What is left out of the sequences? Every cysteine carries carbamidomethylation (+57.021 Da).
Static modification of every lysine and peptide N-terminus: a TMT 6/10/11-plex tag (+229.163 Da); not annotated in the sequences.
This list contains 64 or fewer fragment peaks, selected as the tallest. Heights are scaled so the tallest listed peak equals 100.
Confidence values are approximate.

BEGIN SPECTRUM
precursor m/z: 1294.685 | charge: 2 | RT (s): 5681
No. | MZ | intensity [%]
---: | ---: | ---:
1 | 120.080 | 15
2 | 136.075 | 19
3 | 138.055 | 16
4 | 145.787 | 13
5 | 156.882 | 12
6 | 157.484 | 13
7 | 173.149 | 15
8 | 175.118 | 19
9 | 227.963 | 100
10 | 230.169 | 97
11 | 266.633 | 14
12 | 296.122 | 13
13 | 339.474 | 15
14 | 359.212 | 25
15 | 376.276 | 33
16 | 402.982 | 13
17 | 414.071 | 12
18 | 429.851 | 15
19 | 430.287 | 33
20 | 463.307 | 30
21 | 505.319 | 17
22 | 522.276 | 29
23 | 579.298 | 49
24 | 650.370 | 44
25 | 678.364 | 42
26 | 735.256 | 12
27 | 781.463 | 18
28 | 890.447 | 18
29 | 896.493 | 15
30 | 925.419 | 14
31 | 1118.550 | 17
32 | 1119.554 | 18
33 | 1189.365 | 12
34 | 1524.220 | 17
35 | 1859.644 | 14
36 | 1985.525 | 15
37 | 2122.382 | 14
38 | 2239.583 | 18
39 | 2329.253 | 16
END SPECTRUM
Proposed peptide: EYGVPDIDVFQTVDLYEK (very strong, 99%)
Mods: only the fixed ones; Chemical formula: C114[13C]8H184N22[15N]2O37; Calculated mass: 2587.3463 Da; From protein: Muscle-specific protein 20 (Mp20, P14318); Position in protein: 88-105; Residues the ladder does not order: P5-D6, I7-D8, V9-V13, L15-Y16
Assignments:
- 376.276: y1
- 505.319: y2
- 781.463: y4
- 896.493: y5
- 359.212: b1
- 522.276: b2
- 579.298: b3
- 678.364: b4
- 890.447: b6
- 1118.550: b8
- 650.370: y3-H2O
- 120.080: immonium F
- 136.075: immonium Y
- 230.169: cleaved tag
- 1119.554: b8+i

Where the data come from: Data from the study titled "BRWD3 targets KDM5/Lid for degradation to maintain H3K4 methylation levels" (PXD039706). In terms of species, the sample is from Drosophila melanogaster. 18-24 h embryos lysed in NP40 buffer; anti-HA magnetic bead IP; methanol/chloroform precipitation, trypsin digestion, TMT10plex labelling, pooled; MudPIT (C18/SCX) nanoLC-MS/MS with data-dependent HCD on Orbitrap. Recorded for this sample: material: embryos; time: 18-24 h after egg laying; extract: anti-HA immunoprecipitation; mixed conditions: BRWD3-HA IP and Oregon-R control IP, 3 replicates each. Digestion: trypsin. Fragmentation was carried out by HCD, with Orbitrap Fusion as the instrument.